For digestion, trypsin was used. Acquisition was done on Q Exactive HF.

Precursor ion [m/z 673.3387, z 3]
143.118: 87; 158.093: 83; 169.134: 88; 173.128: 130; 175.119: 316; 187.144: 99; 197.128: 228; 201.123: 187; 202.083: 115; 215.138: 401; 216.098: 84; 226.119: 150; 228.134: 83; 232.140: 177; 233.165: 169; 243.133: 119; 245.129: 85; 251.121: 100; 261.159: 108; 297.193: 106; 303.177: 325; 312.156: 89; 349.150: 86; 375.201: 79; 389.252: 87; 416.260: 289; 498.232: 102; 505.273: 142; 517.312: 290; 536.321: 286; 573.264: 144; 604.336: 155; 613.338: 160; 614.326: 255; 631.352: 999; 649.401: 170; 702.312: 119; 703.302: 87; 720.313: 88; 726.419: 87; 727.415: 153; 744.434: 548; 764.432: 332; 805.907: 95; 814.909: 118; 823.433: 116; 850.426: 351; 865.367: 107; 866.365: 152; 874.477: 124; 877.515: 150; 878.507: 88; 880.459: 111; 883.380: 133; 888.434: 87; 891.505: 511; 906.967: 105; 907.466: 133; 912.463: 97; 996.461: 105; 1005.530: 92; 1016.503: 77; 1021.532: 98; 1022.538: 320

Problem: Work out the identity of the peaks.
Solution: 175.119 [y1 +R] | 232.140 [y2 +G] | 303.177 [y3 +A] | 416.260 [y4 +I] | 517.312 [y5 +T] | 631.352 [y6 +N] | 744.434 [y7 +L] | 891.505 [y8 +F] | 1022.538 [y9 +M] | 888.434 [y15++] | 243.133 [b2 +EI] | 720.313 [b6] | 883.380 [b7 +Y] | 996.461 [b8 +L] | 158.093 [y1-NH3] | 613.338 [y6-H2O] | 614.326 [y6-NH3] | 726.419 [y7-H2O] | 727.415 [y7-NH3] | 874.477 [y8-NH3] | 312.156 [b3-H2O] | 573.264 [b5-H2O] | 702.312 [b6-H2O] | 865.367 [b7-H2O] | 215.138 [a2] | 173.128 [int. IS-CO] | 201.123 [int. IS] | 202.083 [int. SN] | 216.098 [int. NT] | 228.134 [int. LN] | 233.165 [int. FL-CO] | 261.159 [int. FL] | 349.150 [int. SNF] | 375.201 [int. FLN]

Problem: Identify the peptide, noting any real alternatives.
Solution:
#1 EISNFEYLMFLNTIAGR: 99%

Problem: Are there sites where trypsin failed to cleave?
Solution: There are none.

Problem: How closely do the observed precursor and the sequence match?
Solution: Since the calculated m/z is 673.3399, the error works out to -1.8 ppm.

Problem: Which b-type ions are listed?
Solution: b2, b6, b7 and b8.